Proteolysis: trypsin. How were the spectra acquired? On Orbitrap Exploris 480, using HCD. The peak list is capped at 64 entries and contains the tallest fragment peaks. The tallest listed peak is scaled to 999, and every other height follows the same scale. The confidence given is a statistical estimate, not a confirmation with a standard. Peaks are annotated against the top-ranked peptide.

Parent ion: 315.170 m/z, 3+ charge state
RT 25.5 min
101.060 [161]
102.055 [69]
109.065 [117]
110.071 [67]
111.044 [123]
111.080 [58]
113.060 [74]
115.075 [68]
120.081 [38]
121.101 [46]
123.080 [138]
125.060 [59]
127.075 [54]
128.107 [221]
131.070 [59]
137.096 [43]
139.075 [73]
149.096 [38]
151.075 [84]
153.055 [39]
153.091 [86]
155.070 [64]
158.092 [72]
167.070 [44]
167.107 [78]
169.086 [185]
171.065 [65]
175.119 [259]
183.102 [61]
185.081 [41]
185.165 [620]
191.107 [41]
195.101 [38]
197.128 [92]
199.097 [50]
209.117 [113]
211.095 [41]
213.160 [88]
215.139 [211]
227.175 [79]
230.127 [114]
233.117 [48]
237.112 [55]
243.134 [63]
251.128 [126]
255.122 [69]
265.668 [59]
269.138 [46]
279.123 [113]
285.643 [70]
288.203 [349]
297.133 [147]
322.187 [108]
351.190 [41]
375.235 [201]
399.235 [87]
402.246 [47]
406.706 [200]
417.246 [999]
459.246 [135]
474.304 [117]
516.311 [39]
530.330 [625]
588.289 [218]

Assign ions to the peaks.
175.119 -> y1 +R; 322.187 -> y2 +F; 459.246 -> y3 +H; 230.127 -> y3^2+; 588.289 -> y4 +E; 351.190 -> y5^2+ +I; 243.134 -> b2 +IE; 158.092 -> y1-17; 285.643 -> y4-18^2+; 406.706 -> y6-18^2+; 215.139 -> a2; 102.055 -> immonium E; 110.071 -> immonium H; 120.081 -> immonium F

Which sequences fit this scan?
IEIEHFR
Chance of being right: 0.99